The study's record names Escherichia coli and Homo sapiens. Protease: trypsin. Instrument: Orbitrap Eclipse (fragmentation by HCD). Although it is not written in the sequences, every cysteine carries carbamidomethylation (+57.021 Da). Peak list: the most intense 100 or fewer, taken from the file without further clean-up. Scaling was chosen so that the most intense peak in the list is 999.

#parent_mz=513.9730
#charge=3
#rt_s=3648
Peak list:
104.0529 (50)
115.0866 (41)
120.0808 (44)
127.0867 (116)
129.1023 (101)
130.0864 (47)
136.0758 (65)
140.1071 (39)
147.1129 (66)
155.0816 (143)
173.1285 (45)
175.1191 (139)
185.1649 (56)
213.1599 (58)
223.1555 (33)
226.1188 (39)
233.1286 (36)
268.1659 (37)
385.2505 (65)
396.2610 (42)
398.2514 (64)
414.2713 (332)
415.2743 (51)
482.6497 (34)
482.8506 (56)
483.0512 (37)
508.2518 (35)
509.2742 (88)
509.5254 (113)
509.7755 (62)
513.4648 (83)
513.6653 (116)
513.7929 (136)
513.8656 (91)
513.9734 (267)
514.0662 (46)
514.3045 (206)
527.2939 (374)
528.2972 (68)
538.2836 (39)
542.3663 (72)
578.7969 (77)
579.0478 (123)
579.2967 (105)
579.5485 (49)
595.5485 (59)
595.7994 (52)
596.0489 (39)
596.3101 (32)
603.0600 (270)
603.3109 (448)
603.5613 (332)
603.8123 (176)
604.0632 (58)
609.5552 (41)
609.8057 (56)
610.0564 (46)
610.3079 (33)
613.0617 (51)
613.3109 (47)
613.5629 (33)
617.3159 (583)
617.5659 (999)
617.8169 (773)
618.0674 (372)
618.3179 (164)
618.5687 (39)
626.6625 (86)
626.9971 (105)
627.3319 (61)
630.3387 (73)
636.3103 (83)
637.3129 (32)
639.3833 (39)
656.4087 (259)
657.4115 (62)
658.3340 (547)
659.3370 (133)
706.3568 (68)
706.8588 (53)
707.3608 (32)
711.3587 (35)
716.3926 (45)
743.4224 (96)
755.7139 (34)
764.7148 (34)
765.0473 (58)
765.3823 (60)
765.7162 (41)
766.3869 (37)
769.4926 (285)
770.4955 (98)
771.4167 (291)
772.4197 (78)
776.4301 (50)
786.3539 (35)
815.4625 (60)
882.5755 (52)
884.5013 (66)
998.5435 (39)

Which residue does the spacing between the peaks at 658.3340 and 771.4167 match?
Observed difference: 113.0827. Matching residue: leucine or isoleucine (L/I). Residue mass: 113.0841.

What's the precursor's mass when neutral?
That works out to 1538.897 Da: (m/z − 1.00728) × 3.

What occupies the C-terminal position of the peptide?
That is lysine (K).

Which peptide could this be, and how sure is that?
RQLEMILNKPGLK
Estimated confidence: 99%

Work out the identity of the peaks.
147.1129 -> y1+; 414.2713 -> y4+; 542.3663 -> y5+; 656.4087 -> y6+; 769.4926 -> y7+; 385.2505 -> y7++; 882.5755 -> y8+; 398.2514 -> b3+; 527.2939 -> b4+; 658.3340 -> b5+; 771.4167 -> b6+; 884.5013 -> b7+; 998.5435 -> b8+; 129.1023 -> y1-H2O+; 130.0864 -> y1-NH3+; 396.2610 -> y4-H2O+; 639.3833 -> y6-NH3+; 630.3387 -> a5+; 743.4224 -> a6+; 513.9734 -> prec+++; 268.1659 -> internal PGL; 104.0529 -> Imm-M; 415.2743 -> y4+ 13C; 514.3045 -> prec+++ 13C; 528.2972 -> b4+ 13C; 657.4115 -> y6+ 13C; 659.3370 -> b5+ 13C; 770.4955 -> y7+ 13C; 772.4197 -> b6+ 13C

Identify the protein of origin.
Aldo-keto reductase family 1 member C1 (AKR1C1, Q04828, Homo sapiens), residues 171 to 183 (not unique: other genes encoding it, 2).

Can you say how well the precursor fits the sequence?
We calculate m/z 513.9728, so the error is +0.3 ppm.

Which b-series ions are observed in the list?
b3, b4, b5, b6, b7 and b8.